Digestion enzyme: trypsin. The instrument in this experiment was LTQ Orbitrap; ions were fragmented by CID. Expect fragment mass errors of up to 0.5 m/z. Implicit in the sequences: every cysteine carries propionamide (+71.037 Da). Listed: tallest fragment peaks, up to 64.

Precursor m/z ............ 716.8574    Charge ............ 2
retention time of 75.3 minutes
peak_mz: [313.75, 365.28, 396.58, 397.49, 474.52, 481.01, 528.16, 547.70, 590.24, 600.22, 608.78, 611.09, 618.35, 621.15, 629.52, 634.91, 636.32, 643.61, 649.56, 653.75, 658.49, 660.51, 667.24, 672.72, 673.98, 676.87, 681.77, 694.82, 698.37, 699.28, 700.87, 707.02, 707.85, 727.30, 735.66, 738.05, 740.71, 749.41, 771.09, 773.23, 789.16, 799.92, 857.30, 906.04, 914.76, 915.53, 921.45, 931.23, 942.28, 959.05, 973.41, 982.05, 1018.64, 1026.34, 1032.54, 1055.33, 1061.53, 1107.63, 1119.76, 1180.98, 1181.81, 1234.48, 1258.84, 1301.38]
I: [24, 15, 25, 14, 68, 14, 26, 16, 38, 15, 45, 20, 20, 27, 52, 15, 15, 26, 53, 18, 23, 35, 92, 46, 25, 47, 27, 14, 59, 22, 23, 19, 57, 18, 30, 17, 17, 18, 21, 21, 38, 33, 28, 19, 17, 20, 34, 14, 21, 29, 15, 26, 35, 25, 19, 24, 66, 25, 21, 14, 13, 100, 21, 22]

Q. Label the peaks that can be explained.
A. 474.52 -> y4, 660.51 -> y5, 789.16 -> y6, 1018.64 -> y8, 1119.76 -> y9, 1234.48 -> y10, 667.24 -> y11^2+, 773.23 -> b7, 707.85 -> p-H2O^2+

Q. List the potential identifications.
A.
1) VVDTNDEWIVSR	99%

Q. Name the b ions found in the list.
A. b7.